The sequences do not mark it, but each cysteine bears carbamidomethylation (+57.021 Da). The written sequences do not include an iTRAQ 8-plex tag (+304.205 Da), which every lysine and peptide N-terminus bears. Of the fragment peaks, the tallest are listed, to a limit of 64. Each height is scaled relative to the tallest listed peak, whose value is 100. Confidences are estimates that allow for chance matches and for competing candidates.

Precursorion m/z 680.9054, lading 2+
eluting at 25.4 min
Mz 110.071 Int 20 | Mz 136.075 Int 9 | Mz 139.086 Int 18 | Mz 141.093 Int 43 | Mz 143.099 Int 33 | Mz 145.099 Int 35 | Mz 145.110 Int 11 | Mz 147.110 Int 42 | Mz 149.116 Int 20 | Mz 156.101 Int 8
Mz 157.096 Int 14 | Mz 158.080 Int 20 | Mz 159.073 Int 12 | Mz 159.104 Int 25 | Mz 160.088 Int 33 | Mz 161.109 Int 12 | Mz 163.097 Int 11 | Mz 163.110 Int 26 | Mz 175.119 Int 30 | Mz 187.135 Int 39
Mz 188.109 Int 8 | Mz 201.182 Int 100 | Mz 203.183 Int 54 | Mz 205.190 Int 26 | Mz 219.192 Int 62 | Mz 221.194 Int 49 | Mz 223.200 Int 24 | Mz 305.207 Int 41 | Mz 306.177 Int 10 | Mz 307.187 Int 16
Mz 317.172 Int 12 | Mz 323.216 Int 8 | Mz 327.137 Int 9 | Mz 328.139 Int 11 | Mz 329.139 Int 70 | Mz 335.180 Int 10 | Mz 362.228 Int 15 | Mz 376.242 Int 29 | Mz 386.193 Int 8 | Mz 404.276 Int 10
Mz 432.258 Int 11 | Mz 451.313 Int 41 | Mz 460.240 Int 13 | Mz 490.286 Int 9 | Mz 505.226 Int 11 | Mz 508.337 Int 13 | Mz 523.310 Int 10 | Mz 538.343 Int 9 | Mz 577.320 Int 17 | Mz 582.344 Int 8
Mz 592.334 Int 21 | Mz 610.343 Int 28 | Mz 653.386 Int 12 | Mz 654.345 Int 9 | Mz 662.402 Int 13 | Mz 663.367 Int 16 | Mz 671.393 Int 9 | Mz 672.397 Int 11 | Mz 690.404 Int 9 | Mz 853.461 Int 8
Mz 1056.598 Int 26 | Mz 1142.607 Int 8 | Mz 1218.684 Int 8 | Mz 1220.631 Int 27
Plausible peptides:
- GGASIYGK (good)
Modified residues: only the fixed ones
Molecular formula: C47[13C]14H101N15[15N]2O17
Matched intensity: 15%
Cleavages seen: 6 of 7
Protein's organism: Penaeus vannamei
Order not shown by the fragments: G2-A3
Matched peaks: 451.313 is y1, 508.337 is y2, 671.393 is y3, 362.228 is b1, 490.286 is b3, 577.320 is b4, 690.404 is b5, 853.461 is b6, 653.386 is y3-H2O, 662.402 is a5, 672.397 is prec-NH3²⁺, 136.075 is Imm-Y, 305.207 is whole tag

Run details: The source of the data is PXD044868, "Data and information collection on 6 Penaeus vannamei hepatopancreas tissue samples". The biological material was derived from Penaeus vannamei. The sample: material: hepatopancreas; treatment: white spot syndrome virus infection; time: 12 h post infection. Peptides were produced with trypsin as the protease. Instrument for these spectra: Q Exactive HF.